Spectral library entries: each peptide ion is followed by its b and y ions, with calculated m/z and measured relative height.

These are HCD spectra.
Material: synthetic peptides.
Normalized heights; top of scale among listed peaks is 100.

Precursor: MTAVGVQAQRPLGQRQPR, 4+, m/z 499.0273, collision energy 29
175.119  2 [y1]
233.095  7 [b2]
304.133  2 [b3]
403.201  1 [b4]
478.939  2 [y12+++]
511.962  2 [y13+++]
530.969  41 [y14+++]
559.291  1 [b6]
563.992  35 [y15+++]
587.671  100 [y16+++]
621.354  65 [y17+++]
626.845  1 [b12++]
655.356  3 [b13++]
717.905  2 [y12++]
767.440  1 [y13++]
795.950  4 [y14++]

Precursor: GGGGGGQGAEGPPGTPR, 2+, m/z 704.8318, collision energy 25
115.050  1 [b2]
172.072  1 [b3]
175.119  3 [y1]
229.093  4 [b4]
272.172  49 [y2]
286.115  7 [b5]
343.136  8 [b6]
373.219  7 [y3]
430.241  11 [y4]
469.738  1 [y10++]
471.195  19 [b7]
527.294  19 [y5]
528.216  6 [b8]
533.767  5 [y11++]
562.278  8 [y12++]
590.789  9 [y13++]
599.253  14 [b9]
619.300  9 [y14++]
624.346  65 [y6]
647.810  17 [y15++]
676.321  5 [y16++]
681.368  100 [y7]
728.296  31 [b10]
785.317  20 [b11]
810.410  52 [y8]
881.448  17 [y9]
882.370  5 [b12]
938.469  67 [y10]
979.423  3 [b13]
1036.444  3 [b14]
1066.528  9 [y11]
1123.549  6 [y12]
1137.492  13 [b15]
1180.571  2 [y13]
1234.545  1 [b16]

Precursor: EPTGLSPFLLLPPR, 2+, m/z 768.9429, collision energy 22
227.103  1 [b2]
272.172  2 [y2]
328.150  1 [b3]
369.224  100 [y3]
385.172  1 [b4]
476.803  3 [y8++]
482.309  14 [y4]
498.256  7 [b5]
520.319  4 [y9++]
585.288  7 [b6]
595.393  7 [y5]
655.895  6 [y12++]
704.422  4 [y13++]
708.477  4 [y6]
855.545  1 [y7]
952.598  54 [y8]
1039.630  47 [y9]
1055.577  3 [b10]
1152.714  3 [y10]
1168.661  14 [b11]
1209.735  4 [y11]
1310.783  3 [y12]

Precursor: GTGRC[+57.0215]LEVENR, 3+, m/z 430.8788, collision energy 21
159.076  13 [b2]
175.119  2 [y1]
209.606  1 [y3++]
259.140  11 [y4++]
266.618  1 [b5++]
289.162  14 [y2]
323.160  8 [b6++]
323.661  2 [y5++]
372.199  2 [b4]
380.203  1 [y6++]
387.682  19 [b7++]
418.204  47 [y3]
437.216  6 [b8++]
460.219  1 [y7++]
501.737  1 [b9++]
517.273  67 [y4]
532.230  3 [b5]
538.269  2 [y8++]
566.780  100 [y9++]
617.304  3 [y10++]
645.314  9 [b6]
646.315  27 [y5]
759.400  1 [y6]
774.356  20 [b7]
873.425  1 [b8]

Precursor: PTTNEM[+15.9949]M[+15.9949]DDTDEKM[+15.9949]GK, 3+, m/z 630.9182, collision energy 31
199.108  62 [b2]
204.134  34 [y2]
304.657  16 [y5++]
351.170  36 [y3]
412.695  60 [y7++]
470.208  37 [y8++]
543.241  36 [b5]
601.239  23 [y10++]
608.307  31 [y5]
690.276  21 [b6]
723.334  47 [y6]
796.300  32 [y13++]
824.382  53 [y7]
846.823  100 [y14++]
897.347  77 [y15++]
939.409  20 [y8]
1054.436  27 [y9]

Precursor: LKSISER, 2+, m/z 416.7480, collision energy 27
175.119  15 [y1]
242.186  14 [b2]
329.218  3 [b3]
360.206  20 [y6++]
391.194  6 [y3]
504.278  8 [y4]
591.310  100 [y5]
719.405  8 [y6]